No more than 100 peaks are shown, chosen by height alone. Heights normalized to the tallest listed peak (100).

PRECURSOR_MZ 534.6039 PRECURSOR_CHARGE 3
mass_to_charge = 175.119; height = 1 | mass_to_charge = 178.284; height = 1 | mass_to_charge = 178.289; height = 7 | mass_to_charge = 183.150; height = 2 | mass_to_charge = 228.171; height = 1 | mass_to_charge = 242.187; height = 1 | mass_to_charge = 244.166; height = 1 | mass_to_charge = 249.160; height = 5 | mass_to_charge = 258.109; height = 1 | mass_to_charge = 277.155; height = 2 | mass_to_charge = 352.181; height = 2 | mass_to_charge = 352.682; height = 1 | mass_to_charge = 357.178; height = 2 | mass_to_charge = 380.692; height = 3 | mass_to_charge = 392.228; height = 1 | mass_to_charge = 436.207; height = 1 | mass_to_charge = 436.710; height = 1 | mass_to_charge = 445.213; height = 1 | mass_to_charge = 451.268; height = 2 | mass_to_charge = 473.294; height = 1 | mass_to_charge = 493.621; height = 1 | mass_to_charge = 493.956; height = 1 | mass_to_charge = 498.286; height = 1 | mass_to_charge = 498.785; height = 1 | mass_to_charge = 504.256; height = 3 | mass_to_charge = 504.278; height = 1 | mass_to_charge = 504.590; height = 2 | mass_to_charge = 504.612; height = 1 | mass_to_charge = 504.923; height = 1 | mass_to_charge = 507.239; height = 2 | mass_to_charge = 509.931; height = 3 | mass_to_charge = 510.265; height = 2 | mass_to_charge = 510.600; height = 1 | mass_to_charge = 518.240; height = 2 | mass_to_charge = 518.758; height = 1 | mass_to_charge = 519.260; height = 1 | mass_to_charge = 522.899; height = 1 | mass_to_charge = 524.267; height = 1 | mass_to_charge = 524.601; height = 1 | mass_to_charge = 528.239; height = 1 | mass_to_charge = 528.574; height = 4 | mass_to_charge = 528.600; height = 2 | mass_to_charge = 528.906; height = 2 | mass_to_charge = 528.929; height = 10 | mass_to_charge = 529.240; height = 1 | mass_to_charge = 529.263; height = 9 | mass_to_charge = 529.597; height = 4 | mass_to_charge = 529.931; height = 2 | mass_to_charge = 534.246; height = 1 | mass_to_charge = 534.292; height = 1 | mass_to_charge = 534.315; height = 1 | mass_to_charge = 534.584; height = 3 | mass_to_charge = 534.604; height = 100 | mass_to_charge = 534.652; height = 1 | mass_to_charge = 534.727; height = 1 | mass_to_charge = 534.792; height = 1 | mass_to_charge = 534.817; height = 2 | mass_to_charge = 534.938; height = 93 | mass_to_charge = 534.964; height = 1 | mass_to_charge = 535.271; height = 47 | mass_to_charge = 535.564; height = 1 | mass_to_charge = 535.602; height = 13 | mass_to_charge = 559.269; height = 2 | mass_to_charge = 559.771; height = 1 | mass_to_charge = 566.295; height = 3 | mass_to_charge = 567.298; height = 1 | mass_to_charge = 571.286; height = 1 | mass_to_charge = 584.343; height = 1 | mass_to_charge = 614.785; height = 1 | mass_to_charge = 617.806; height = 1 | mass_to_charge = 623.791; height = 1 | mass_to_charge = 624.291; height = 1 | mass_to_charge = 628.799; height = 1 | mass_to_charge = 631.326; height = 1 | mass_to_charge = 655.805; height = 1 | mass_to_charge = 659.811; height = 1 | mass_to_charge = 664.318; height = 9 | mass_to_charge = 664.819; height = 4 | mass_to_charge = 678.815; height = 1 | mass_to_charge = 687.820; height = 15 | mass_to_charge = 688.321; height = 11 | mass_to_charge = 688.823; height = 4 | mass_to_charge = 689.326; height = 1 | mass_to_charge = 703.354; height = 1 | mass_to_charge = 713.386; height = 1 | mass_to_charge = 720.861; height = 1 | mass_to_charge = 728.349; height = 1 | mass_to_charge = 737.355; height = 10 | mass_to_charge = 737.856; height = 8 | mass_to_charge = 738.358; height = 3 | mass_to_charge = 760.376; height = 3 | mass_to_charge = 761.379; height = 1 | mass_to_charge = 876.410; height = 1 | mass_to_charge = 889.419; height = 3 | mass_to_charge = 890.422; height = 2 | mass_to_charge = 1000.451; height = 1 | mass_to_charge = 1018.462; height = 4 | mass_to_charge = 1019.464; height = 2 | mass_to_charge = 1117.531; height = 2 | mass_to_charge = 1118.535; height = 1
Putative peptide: KVGAEVEEGHDYIR
Probability correct: 99%
Alternatives: none in contention
Mods: none
Chemical formula: C69H108N20O24
Precursor error: +3.3 ppm
Share of listed intensity explained: 51%
Bonds covered: 11 of 13
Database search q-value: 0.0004
Source protein: 3-phosphoshikimate 1-carboxyvinyltransferase (aroA, P0A6D4)
Residues: 354-367
Fragment annotation: 175.119 [y1] | 451.268 [y3] | 566.295 [y4] | 703.354 [y5] | 352.181 [y5^2] | 760.376 [y6] | 380.692 [y6^2] | 889.419 [y7] | 445.213 [y7^2] | 1018.462 [y8] | 1117.531 [y9] | 559.269 [y9^2] | 623.791 [y10^2] | 687.820 [y12^2] | 737.355 [y13^2] | 228.171 [b2] | 584.343 [b6] | 713.386 [b7] | 518.758 [b10^2] | 436.207 [y7-H2O^2] | 1000.451 [y8-H2O] | 614.785 [y10-H2O^2] | 678.815 [y12-H2O^2] | 728.349 [y13-H2O^2] | 528.600 [p-H2O^3] | 528.929 [p-NH3^3] | 534.604 [p^3] | 249.160 [YI-CO internal] | 258.109 [GAE internal] | 277.155 [YI internal] | 357.178 [VGAE internal] | 529.240 [HDYI internal] | 352.682 [y5^2 isotope] | 436.710 [y7-H2O^2 isotope] | 519.260 [b10^2 isotope] | 529.263 [p-NH3^3 isotope] | 529.597 [p-NH3^3 2nd isotope] | 529.931 [p-NH3^3 3rd isotope] | 559.771 [y9^2 isotope] | 567.298 [y4 isotope] | 624.291 [y10^2 isotope] | 688.321 [y12^2 isotope] | 688.823 [y12^2 2nd isotope] | 689.326 [y12^2 3rd isotope] | 737.856 [y13^2 isotope] | 738.358 [y13^2 2nd isotope] | 761.379 [y6 isotope] | 890.422 [y7 isotope] | 1019.464 [y8 isotope] | 1118.535 [y9 isotope]

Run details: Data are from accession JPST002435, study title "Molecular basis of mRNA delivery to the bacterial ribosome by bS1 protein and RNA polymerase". The sample originates from Escherichia coli. Experimental condition: fraction: peptide SEC fraction 11. The protease here was trypsin. Spectra were acquired by HCD fragmentation; the instrument was Orbitrap Fusion Lumos.